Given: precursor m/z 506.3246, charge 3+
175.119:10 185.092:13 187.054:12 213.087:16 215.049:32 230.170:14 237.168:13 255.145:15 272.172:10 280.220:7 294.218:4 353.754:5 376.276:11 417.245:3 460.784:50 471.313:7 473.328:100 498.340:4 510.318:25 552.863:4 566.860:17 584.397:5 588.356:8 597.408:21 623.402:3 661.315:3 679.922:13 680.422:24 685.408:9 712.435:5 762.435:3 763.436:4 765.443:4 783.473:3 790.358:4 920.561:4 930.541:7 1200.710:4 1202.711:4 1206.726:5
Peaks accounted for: y1 175.119, y2 272.172, y4 498.340, y5 597.408, y6 712.435, y7 783.473, y8 930.541, b1++ 294.218, b4 920.561, b4++ 460.784, b5++ 510.318, b6++ 566.860, b7++ 623.402, y2-NH3 255.145, tag ion 230.170
Plausible peptides:
* (+229.16)-K(+229.16)FADVIIPR, very strong
Formula: C66[13C]8H123N15[15N]2O16
Theoretical neutral mass: 1515.9543 Da
Precursor mass error: -1.5 ppm
Matched intensity: 38%
Backbone bonds with an ion: 8 of 8
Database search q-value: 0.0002
Measured neutral mass: 1515.952 Da
Stretches of unproven order: none

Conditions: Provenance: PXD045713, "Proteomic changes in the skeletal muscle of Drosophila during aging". The sample is from Drosophila melanogaster. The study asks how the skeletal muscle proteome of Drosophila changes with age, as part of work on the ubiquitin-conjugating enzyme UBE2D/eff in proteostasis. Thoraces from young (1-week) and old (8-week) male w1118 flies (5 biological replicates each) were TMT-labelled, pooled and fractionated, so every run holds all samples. Sample conditions: run type: fraction series; strain: w1118; material: thorax (skeletal muscle), male; mixed conditions: age 1 week and 8 weeks; fraction: 14. The peptides come from proteins digested with trypsin. MS2 spectra: HCD, acquired on Orbitrap Fusion.